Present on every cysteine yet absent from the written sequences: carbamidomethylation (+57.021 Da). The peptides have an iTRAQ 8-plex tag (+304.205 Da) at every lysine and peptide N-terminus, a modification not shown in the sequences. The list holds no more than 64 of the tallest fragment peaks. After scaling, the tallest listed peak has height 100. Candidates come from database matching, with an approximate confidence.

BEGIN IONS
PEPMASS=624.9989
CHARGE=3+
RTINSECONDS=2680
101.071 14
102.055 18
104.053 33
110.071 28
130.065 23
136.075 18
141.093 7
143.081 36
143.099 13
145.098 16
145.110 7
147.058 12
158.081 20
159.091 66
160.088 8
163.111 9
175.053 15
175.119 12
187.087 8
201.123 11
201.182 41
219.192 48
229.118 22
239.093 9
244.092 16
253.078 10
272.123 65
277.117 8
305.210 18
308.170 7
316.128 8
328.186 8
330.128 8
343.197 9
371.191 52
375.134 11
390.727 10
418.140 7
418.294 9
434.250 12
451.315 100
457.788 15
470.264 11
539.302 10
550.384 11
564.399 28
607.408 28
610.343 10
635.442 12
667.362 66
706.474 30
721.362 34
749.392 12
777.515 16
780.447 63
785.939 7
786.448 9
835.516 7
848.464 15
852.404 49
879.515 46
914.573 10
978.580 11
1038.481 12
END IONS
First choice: EGTEMWEAALK (probable)
PTMs: only the fixed ones
Elemental formula: C69[13C]14H133N19[15N]2O25S
Share of listed intensity explained: 36%
Bond coverage: 8 of 10
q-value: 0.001
Protein's organism: Penaeus vannamei
Order not fixed by the main ion series: G2-E4
Ion assignments:
ion	m/z
immonium E	102.06
immonium M	104.05
immonium W	159.09
int(EAA)	272.12
whole tag	305.21
b1	434.25
y1	451.32
y2	564.40
y3	635.44
y4	706.47
b4	721.36
y5	835.52
b5	852.40
b6	1038.48

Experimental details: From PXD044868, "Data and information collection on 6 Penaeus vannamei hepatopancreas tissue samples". Derived from Penaeus vannamei. Recorded for this sample: material: hepatopancreas; treatment: white spot syndrome virus infection; time: 12 h post infection. The proteins underwent trypsin digestion. Source instrument: Q Exactive HF.